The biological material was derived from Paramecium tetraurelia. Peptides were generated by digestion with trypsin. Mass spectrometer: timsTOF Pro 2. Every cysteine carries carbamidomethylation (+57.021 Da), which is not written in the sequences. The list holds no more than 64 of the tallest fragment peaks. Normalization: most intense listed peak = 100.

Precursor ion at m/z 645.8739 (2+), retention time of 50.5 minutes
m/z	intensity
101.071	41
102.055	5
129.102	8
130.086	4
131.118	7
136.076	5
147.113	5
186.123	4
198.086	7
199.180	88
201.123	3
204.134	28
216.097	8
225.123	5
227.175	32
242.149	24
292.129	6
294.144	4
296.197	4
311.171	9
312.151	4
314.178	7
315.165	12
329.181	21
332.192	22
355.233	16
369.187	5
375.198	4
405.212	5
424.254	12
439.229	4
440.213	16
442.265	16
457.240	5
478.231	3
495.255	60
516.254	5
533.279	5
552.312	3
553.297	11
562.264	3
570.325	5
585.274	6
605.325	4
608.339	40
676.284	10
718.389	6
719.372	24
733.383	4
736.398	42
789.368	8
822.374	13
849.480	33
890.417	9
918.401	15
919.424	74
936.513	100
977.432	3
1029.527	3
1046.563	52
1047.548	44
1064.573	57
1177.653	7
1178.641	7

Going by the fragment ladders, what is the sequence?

Precursor: m/z 645.8739; charge: 2+; neutral mass: 1289.733 Da.

Beginning at water plus a proton (19.018), read the y ions from the C-terminus:
y1 147.113: +128.095 = K
y2 204.134: +57.021 = G
y3 332.192: +128.058 = Q
y4 495.255: +163.063 = Y
y5 608.339: +113.084 = L/I
y6 736.398: +128.059 = Q
y7 849.480: +113.082 = L/I
y8 936.513: +87.033 = S
y9 1064.573: +128.060 = Q
y10 1177.653: +113.080 = L/I
From the last y ion to the intact peptide (MH+): 113.09 = L/I

b series (read from the N-terminus; start 1.007, a proton):
b2 227.175: +226.168 = perhaps L/I + L/I
b3 355.233: +128.058 = Q
b4 442.265: +87.032 = S

ILQSLQIYQGK, calculated mass 1289.734 Da, is the peptide that was matched. The ladders do not distinguish L from I.

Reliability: 0.99
Ions assigned:
y1 147.113
y2 204.134
y3 332.192
y4 495.255
y5 608.339
y6 736.398
y7 849.480
y8 936.513
y9 1064.573
y10 1177.653
b2 227.175
b3 355.233
b4 442.265
y1-H2O 129.102
y1-NH3 130.086
y2-H2O 186.123
y3-NH3 315.165
y4-NH3 478.231
y6-NH3 719.372
y9-H2O 1046.563
y9-NH3 1047.548
b4-H2O 424.254
a2 199.180
QS-H2O internal 198.086
SL internal 201.123
QS internal 216.097
LQ internal 242.149
YQ internal 292.129
LQS-H2O internal 311.171
LQS internal 329.181
QIY internal 405.212
QSLQ internal 457.240
imm. Q 101.071
imm. Y 136.076